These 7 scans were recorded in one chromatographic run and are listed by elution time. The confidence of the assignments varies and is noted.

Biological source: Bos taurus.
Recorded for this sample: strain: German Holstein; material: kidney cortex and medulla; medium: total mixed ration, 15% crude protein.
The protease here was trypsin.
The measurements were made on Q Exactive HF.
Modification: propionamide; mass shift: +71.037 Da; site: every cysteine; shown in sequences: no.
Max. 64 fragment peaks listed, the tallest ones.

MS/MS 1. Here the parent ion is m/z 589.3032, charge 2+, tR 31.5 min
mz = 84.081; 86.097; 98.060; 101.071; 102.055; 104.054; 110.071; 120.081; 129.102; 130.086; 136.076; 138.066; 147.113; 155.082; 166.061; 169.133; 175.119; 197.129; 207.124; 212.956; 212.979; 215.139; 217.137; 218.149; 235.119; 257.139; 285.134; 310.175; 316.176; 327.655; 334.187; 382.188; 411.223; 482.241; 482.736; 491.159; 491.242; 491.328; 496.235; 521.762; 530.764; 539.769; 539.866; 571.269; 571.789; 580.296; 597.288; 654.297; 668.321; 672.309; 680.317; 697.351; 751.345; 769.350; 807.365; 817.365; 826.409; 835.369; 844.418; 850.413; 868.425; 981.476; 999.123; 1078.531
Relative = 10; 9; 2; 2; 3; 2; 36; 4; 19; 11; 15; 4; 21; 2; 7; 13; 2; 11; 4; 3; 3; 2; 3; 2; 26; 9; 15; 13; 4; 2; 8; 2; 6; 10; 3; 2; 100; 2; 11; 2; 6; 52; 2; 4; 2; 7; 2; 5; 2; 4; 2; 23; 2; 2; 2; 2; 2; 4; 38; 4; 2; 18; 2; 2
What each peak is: 147.113 [y1 +K] | 310.175 [y2 +Y] | 411.223 [y3 +T] | 697.351 [y6 +SQA] | 844.418 [y7 +F] | 981.476 [y8 +H] | 491.242 [y8++] | 1078.531 [y9 +P] | 539.769 [y9++] | 197.129 [b2 +VP] | 334.187 [b3 +H] | 868.425 [b8] | 129.102 [y1-H2O] | 130.086 [y1-NH3] | 680.317 [y6-NH3] | 826.409 [y7-H2O] | 482.241 [y8-H2O++] | 530.764 [y9-H2O++] | 316.176 [b3-H2O] | 850.413 [b8-H2O] | 169.133 [a2] | 580.296 [prec-H2O++] | 207.124 [int. PH-CO] | 235.119 [int. PH] | 257.139 [int. HF-CO] | 285.134 [int. HF] | 382.188 [int. PHF] | 84.081 [Imm-K-NH3] | 101.071 [Imm-Q] | 110.071 [Imm-H] | 120.081 [Imm-F] | 136.076 [Imm-Y]
Putative peptide: VPHFSQATYK
Confidence: 99%
Next best: nothing close
PTMs: none
Molecular formula: C55H80N14O15
Theoretical neutral mass: 1176.5928 Da
Bonds covered: 7 of 9
Order taken from the database: S5-A7

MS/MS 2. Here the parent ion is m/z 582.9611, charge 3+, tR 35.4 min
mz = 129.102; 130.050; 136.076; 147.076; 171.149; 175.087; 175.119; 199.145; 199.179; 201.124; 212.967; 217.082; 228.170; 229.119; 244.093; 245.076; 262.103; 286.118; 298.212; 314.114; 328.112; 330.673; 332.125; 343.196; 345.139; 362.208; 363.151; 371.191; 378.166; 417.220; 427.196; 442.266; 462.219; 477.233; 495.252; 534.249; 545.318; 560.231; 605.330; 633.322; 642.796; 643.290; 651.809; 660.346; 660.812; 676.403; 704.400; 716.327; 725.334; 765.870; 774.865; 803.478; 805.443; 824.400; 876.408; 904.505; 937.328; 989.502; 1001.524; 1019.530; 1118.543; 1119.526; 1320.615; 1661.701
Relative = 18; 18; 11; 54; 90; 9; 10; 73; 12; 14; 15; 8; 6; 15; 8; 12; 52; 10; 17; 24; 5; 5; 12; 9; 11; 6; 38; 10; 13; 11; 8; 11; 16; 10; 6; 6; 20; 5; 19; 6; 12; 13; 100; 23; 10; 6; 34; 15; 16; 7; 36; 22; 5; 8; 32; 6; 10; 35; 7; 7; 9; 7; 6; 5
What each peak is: 175.119 [y1 +R] | 417.220 [y3 +NQ] | 545.318 [y4 +K] | 660.346 [y5 +D] | 330.673 [y5++] | 876.408 [y7 +TD] | 989.502 [y8 +L] | 495.252 [y8++] | 1118.543 [y9 +E] | 1320.615 [y10 +W(+15.99)] | 660.812 [y10++] | 725.334 [y11++ +E] | 774.865 [y12++ +V] | 824.400 [y13++ +V] | 199.145 [b2 +VV] | 298.212 [b3 +V] | 651.809 [y10-H2O++] | 716.327 [y11-H2O++] | 765.870 [y12-H2O++] | 171.149 [a2] | 201.124 [int. VE-CO] | 217.082 [int. TD] | 229.119 [int. VE] | 314.114 [int. EW(+15.99)-H2O] | 332.125 [int. EW(+15.99)] | 560.231 [int. VEW(+15.99)E]
Putative peptide: VVVEW(+15.99)ELTDDKNQR
Confidence: 90%
Next best: nothing close
PTMs: oxidation on W5
Molecular formula: C75H119N21O27
Theoretical neutral mass: 1745.8584 Da
Bonds covered: 11 of 13
Order taken from the database: T8-D9, N12-Q13

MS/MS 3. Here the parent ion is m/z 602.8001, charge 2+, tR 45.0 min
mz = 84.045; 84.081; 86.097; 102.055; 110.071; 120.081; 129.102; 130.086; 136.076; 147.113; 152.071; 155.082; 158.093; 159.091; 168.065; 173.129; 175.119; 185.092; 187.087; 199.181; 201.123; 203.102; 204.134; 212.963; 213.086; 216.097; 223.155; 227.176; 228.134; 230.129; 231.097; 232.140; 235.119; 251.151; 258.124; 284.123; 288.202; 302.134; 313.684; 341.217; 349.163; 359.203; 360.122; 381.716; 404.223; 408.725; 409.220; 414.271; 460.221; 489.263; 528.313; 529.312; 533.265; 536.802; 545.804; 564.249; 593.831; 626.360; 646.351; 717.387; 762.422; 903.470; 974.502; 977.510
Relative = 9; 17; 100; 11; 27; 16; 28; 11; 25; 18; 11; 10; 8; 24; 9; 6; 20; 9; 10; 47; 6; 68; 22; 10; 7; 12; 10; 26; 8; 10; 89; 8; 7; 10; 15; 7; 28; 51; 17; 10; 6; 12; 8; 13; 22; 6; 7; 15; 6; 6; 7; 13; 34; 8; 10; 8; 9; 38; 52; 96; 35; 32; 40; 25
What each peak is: 175.119 [y1 +R] | 232.140 [y2 +G] | 404.223 [y4 +TA] | 533.265 [y5 +E] | 646.351 [y6 +L] | 717.387 [y7 +A] | 359.203 [y7++] | 903.470 [y8 +W] | 974.502 [y9 +A] | 231.097 [b2 +TE] | 302.134 [b3 +A] | 158.093 [y1-NH3] | 213.086 [b2-H2O] | 284.123 [b3-H2O] | 203.102 [a2] | 230.129 [int. AW-CO] | 258.124 [int. AW] | 84.045 [Imm-E-H2O] | 86.097 [Imm-L/I] | 102.055 [Imm-E] | 159.091 [Imm-W]
Putative peptide: TEAWALETAGR
Confidence: 75%
Next best: nothing close

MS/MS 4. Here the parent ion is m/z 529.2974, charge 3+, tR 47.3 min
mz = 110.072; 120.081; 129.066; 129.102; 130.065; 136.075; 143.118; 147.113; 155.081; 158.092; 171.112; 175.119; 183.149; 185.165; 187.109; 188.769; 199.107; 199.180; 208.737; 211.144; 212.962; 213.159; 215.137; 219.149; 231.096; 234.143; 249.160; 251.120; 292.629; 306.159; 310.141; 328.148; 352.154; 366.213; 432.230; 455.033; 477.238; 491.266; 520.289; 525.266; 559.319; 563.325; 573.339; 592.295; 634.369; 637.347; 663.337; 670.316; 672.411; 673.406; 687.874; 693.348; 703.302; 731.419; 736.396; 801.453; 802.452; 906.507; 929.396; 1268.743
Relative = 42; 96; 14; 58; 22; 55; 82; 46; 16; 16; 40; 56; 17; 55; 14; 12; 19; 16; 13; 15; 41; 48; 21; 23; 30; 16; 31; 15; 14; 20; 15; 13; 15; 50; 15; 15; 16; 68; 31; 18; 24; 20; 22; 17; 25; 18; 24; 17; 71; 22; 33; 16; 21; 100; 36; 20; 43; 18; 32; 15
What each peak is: 175.119 [y1 +R] | 563.325 [y4 +QFI] | 634.369 [y5 +A] | 731.419 [y6 +P] | 366.213 [y6++] | 802.452 [y7 +A] | 637.347 [y11++] | 687.874 [y12++ +T] | 736.396 [y13++ +P] | 491.266 [y13+++] | 211.144 [b2 +IP] | 158.092 [y1-NH3] | 183.149 [a2] | 310.141 [int. PTE-H2O] | 328.148 [int. PTE] | 120.081 [Imm-F]
Putative peptide: IPTEVDKAPAQFIR as its M+1 isotope
Confidence: 99%
Next best: nothing close
PTMs: none
Molecular formula: C72H117N19O21
Theoretical neutral mass: 1583.8671 Da
Bonds covered: 8 of 13
Order taken from the database: E4-K7, Q11-I13

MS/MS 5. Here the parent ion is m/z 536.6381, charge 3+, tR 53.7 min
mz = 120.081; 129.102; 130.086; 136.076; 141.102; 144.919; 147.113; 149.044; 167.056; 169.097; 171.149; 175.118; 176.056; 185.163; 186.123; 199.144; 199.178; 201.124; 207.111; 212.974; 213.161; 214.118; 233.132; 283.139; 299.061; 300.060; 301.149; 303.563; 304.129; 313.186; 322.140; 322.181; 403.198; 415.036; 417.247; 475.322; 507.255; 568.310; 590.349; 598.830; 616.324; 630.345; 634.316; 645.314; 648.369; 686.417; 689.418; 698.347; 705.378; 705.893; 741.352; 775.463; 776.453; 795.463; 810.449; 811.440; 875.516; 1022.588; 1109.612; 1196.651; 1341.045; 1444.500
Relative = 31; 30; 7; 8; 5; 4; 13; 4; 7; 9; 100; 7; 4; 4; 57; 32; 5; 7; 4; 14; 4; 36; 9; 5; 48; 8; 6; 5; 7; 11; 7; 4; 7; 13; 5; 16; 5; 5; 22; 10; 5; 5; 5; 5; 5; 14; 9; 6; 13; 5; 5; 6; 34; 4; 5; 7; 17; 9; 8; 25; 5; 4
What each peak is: 147.113 [y1 +K] | 475.322 [y4 +SLK] | 590.349 [y5 +N(+0.98)] | 689.418 [y6 +V] | 776.453 [y7 +S] | 875.516 [y8 +V] | 1022.588 [y9 +F] | 1109.612 [y10 +S] | 1196.651 [y11 +S] | 598.830 [y11++] | 648.369 [y12++ +V] | 705.378 [y13++ +N] | 199.144 [b2 +VV] | 313.186 [b3 +N] | 129.102 [y1-H2O] | 130.086 [y1-NH3] | 568.310 [b6-H2O] | 171.149 [a2] | 186.123 [int. VN-CO] | 201.124 [int. SL] | 214.118 [int. VN] | 283.139 [int. NVS-H2O] | 301.149 [int. NVS] | 304.129 [int. SSF-H2O] | 322.140 [int. SSF] | 120.081 [Imm-F]
Putative peptide: VVNVSSFVSVN(+0.98)SLKK
Confidence: 99%
Next best: nothing close
PTMs: deamidation on N11
Molecular formula: C72H122N18O23
Theoretical neutral mass: 1606.8930 Da
Bonds covered: 11 of 14
Order taken from the database: S12-K14

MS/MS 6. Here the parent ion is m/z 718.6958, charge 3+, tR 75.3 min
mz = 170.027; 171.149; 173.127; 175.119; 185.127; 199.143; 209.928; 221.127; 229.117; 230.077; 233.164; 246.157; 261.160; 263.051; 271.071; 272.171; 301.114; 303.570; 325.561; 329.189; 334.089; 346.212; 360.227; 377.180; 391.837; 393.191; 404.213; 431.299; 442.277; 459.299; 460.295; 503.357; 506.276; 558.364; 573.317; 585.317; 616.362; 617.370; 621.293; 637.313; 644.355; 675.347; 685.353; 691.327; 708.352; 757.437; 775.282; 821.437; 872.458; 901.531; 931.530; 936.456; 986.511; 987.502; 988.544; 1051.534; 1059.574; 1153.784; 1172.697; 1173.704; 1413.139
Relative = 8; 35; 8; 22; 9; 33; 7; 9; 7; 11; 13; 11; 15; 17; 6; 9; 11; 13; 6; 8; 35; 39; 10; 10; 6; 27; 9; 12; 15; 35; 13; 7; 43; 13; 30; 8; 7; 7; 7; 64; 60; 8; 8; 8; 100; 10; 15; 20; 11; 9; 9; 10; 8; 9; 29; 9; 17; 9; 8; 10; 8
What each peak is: 175.119 [y1 +R] | 246.157 [y2 +A] | 393.191 [y3 +M(+15.99)] | 506.276 [y4 +L] | 637.313 [y5 +M] | 708.352 [y6 +A] | 821.437 [y7 +L] | 936.456 [y8 +D] | 199.143 [b2 +VV] | 346.212 [b3 +F] | 459.299 [b4 +L] | 558.364 [b5 +V] | 442.277 [y4-CH4SO] | 573.317 [y5-CH4SO] | 644.355 [y6-CH4SO] | 691.327 [y6-NH3] | 757.437 [y7-CH4SO] | 986.511 [y9-CH4SO] | 171.149 [a2] | 431.299 [a4] | 185.127 [int. LA] | 229.117 [int. DL] | 230.077 [int. ND] | 233.164 [int. FL-CO] | 261.160 [int. FL] | 301.114 [int. AND] | 360.227 [int. VFL]
Putative peptide: VVFLVNSGSEANDLAMLM(+15.99)AR as its M+1 isotope
Confidence: 95%
Next best: nothing close
PTMs: oxidation on M18
Molecular formula: C92H153N25O30S2
Theoretical neutral mass: 2152.0657 Da
Bonds covered: 12 of 19
Order taken from the database: N6-N12

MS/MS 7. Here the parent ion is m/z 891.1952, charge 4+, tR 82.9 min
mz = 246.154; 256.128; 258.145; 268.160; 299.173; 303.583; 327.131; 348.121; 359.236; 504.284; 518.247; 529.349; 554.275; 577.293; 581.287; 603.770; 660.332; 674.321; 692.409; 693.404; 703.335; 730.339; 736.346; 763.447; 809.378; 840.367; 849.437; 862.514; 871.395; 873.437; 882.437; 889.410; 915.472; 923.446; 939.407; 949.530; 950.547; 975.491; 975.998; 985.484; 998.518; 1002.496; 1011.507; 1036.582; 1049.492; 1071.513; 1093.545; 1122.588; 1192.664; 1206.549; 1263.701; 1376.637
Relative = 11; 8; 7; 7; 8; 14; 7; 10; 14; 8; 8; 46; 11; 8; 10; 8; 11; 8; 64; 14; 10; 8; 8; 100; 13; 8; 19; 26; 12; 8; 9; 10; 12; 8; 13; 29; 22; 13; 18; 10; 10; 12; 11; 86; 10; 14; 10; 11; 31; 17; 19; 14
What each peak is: 246.154 [y2 +AR] | 359.236 [y3 +L] | 529.349 [y5 +GL] | 692.409 [y6 +Y] | 763.447 [y7 +A] | 862.514 [y8 +V] | 949.530 [y9 +S] | 1036.582 [y10 +S] | 1192.664 [y12 +GV] | 1263.701 [y13 +A] | 703.335 [b6] | 889.410 [b8 +GE] | 1002.496 [b9 +L] | 1206.549 [b11 +GM(+15.99)] | 1376.637 [b13 +LG] | 554.275 [b5-H2O] | 871.395 [b8-H2O] | 256.128 [int. GPT] | 258.145 [int. SVA] | 299.173 [int. IQG] | 348.121 [int. SEM] | 660.332 [int. PTIQGY]
Putative peptide: EIISEMGELGM(+15.99)LGPTIQGYSCAGVSSVAYGLLAR as its M+2 isotope
Confidence: 90%
Next best: nothing close
PTMs: oxidation on M11
Molecular formula: C154H251N39O51S3
Theoretical neutral mass: 3558.7408 Da
Bonds covered: 15 of 33
Order taken from the database: E1-M6, G7-E8, G10-M11, L12-G13, P14-C21, G23-V24, G30-L31, A33-R34